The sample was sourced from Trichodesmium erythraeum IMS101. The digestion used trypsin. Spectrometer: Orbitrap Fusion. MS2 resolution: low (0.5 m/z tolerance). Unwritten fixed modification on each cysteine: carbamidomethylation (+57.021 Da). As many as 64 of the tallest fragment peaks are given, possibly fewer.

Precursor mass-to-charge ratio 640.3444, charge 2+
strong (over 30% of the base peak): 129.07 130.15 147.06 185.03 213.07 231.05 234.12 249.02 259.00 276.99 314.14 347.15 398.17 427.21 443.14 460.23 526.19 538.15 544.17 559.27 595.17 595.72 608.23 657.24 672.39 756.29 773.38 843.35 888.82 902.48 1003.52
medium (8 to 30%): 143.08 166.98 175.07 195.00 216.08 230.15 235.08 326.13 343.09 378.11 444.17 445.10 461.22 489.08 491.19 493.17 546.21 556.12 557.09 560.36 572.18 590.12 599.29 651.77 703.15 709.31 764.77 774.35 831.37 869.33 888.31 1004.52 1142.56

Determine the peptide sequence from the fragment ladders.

For precursor m/z 640.3444 and charge 2+: neutral mass 1278.674 Da.

y ladder, starting at 19.018 for water plus a proton, read from the C-terminus:
y1 147.06: +128.04 = K/Q
y2 234.12: +87.06 = S
y3 347.15: +113.03 = L/I
y4 460.23: +113.08 = L/I
y5 559.27: +99.04 = V
y6 672.39: +113.12 = L/I
y7 773.38: +100.99 = T
y8 902.48: +129.10 = E
y9 1003.52: +101.04 = T
Delta (MH+ - last y): 276.16 = a gap consistent with E + F, or E + M(+15.99), or L/I + Y

From a start of one proton (1.007), the b ions read from the N-terminal end:
b2 276.99: +275.98 = a gap consistent with E + F, or E + M(+15.99), or L/I + Y
b3 378.11: +101.12 = T
b5 608.23: +230.12 = a gap consistent with D + D, or E + T, or M + V

What the steps support is <gap 275.98>TETLVLLS(K/Q); they leave the rest open. Read L as L or I.

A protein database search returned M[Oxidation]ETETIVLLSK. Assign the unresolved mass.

275.98 = M[Oxidation]E (calculated 276.078)
The peptide's calculated mass is 1278.674 Da.

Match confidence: 0.99
Ions assigned:
147.06 y1
234.12 y2
347.15 y3
460.23 y4
559.27 y5
672.39 y6
773.38 y7
902.48 y8
1003.52 y9
276.99 b2
378.11 b3
608.23 b5
129.07 y1-H2O
216.08 y2-H2O
259.00 b2-H2O
489.08 b4-H2O
590.12 b5-H2O
703.15 b6-H2O
249.02 a2
461.22 y4+i
560.36 y5+i
774.35 y7+i
1004.52 y9+i